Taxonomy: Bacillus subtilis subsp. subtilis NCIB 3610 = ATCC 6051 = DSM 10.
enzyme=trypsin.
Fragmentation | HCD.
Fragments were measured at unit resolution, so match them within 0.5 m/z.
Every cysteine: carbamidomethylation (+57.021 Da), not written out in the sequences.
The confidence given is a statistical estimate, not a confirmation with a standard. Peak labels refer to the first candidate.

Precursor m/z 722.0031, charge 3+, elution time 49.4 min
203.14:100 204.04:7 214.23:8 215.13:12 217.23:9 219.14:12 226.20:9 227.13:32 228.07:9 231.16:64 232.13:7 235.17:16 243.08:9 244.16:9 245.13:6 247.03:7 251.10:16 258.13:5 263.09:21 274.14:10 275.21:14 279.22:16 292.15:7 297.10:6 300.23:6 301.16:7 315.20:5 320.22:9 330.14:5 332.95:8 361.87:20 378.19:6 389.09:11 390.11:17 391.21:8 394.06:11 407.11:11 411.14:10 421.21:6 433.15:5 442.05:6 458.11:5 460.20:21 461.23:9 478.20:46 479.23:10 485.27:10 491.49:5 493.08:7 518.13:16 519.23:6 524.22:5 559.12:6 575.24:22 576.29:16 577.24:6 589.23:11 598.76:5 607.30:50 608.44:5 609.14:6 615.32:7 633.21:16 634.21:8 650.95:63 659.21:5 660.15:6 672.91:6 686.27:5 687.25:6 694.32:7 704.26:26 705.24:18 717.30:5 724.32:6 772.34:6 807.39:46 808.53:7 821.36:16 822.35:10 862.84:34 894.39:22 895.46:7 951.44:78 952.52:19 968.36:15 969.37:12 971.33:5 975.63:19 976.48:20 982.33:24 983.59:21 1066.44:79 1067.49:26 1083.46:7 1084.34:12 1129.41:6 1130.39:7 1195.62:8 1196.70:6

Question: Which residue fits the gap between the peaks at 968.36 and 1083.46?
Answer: The two peaks differ by 115.10; this matches aspartate (D), residue mass 115.03.

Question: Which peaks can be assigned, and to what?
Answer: [(215.13, "b2"), (275.21, "y2"), (361.87, "y6 2+ or y9 3+"), (389.09, "y3"), (460.20, "y4"), (461.23, "y4 isotope"), (478.20, "y12 3+"), (575.24, "y5"), (598.76, "b10 2+"), (650.95, "y16 3+"), (821.36, "y7"), (822.35, "y7 isotope"), (862.84, "y14 2+"), (951.44, "y8-NH3"), (952.52, "y8-NH3 isotope"), (968.36, "y8"), (975.63, "y16 2+"), (1083.46, "y9")]

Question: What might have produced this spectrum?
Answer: DVPEYQDAYDFVFDANKK
Confidence: 99%
Other possibilities: -

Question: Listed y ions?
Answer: y2, y3, y4, y5, y7, y8, y9, y12, y14 and y16.

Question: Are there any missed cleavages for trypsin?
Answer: Number missed: 1, directly after K17.

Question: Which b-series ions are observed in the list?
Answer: b2 and b10.

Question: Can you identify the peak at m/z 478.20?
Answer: The m/z 478.20 peak is y12 3+, meaning the last 12 residues (DAYDFVFDANKK), charge 3+.